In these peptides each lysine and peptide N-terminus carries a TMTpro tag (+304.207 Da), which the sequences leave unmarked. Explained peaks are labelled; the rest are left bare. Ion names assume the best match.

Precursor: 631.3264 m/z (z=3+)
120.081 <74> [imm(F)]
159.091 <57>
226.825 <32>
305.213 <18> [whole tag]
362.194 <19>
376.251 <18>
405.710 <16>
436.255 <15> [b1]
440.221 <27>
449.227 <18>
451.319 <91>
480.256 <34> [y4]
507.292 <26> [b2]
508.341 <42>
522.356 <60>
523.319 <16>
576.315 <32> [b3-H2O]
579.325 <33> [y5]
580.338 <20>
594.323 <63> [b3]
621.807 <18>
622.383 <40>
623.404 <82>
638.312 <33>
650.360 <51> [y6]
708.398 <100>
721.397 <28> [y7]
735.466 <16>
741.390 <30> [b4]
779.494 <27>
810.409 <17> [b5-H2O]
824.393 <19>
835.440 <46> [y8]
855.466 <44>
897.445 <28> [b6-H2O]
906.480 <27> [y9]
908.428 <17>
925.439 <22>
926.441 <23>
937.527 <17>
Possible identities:
  MASFSSAANAAVAAYR (confidence 99%)
Monoisotopic mass: 1890.9583 Da | Precursor error: -0.5 ppm | Backbone bonds with an ion: 10 of 15 | Neutral mass: 1890.957 Da | Residues the ladder does not order: S5-A7, A13-R16
Likely interfering peptide: M[Oxidation]GEWTWGVTAK/3 at m/z 630.67, with y1 451.32, y2 522.36, y3 623.40, b3 638.31, y5 779.49, b4 824.39, b5 925.44

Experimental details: Source organism: Bdellovibrio bacteriovorus HD100. The sample: strain: HD100 and K-12 MG1655; material: cell pellet; genotype: wild type; medium: Ca/HEPES buffer. The digest was prepared with trypsin. The instrument used was Orbitrap Fusion Lumos.